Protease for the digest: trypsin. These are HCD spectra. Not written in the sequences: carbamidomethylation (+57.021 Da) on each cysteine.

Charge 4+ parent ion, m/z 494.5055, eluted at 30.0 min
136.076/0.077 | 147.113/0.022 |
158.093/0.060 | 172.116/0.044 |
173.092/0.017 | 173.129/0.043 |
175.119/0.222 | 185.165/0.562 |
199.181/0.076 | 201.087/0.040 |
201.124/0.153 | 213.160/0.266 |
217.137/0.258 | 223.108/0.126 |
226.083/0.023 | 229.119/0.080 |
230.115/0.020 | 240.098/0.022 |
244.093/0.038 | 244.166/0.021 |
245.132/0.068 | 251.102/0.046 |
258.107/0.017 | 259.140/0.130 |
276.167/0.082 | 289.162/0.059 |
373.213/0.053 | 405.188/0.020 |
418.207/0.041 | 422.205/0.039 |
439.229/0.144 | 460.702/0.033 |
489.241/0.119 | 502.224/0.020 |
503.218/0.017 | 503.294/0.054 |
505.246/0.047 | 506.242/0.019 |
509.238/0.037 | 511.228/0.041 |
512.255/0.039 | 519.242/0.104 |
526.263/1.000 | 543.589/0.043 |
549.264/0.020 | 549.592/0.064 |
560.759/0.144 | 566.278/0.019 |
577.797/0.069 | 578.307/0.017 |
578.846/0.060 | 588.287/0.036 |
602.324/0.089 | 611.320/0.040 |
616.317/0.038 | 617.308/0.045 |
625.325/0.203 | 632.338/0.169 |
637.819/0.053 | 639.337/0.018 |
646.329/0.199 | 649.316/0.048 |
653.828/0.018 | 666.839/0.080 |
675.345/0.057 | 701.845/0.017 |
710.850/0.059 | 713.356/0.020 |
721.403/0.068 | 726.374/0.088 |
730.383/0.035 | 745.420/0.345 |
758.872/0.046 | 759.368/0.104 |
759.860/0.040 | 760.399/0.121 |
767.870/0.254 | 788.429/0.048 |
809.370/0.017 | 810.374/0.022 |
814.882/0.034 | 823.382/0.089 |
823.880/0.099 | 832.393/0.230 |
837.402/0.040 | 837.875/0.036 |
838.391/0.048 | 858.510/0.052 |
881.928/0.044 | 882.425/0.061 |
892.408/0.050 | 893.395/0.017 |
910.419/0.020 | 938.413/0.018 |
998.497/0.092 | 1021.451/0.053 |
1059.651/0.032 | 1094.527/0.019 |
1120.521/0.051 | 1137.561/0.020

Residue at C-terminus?
R, that is, arginine.

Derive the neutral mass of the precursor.
1973.993 Da, obtained as 4 × (m/z − 1.00728).

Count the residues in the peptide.
17 residues.

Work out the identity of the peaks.
y1 +R (175.119); y2 +T (276.167); y3 +Y (439.229); y4 +S (526.263); y5 +V (625.325); y6 +T (726.374); y9 +GSQ (998.497); y10 2+ +R (577.797); y11 2+ +H (646.329); y12 2+ +E (710.850); y13 2+ +N (767.870); y13 3+ (512.255); y14 2+ +E (832.393); y15 2+ +V (881.928); y15 3+ (588.287); b2 +VL (213.160); y1-NH3 (158.093); y2-NH3 (259.140); y3-NH3 (422.205); y4-NH3 (509.238); y10-NH3 (1137.561); y11-NH3 2+ (637.819); y12-H2O 2+ (701.845); y13-H2O 2+ (758.872); y14-H2O 2+ (823.382); y14-NH3 2+ (823.880); b11-H2O 2+ (616.317); b12-H2O 2+ (666.839); a2 (185.165); TV-CO internal (173.129); TV internal (201.124); SY-CO internal (223.108); EN-H2O internal (226.083); VE internal (229.119); QT internal (230.115); EN internal (244.093); SY internal (251.102); Imm-Y (136.076); y15 2+ M+1 (882.425)

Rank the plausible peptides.
VLVENEHRGSQTVSYTR
Certainty: very strong, 99%
Close rivals: none found

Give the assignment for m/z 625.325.
The signal at m/z 625.325 is annotated y5: the last 5 residues (VSYTR), charge 1+.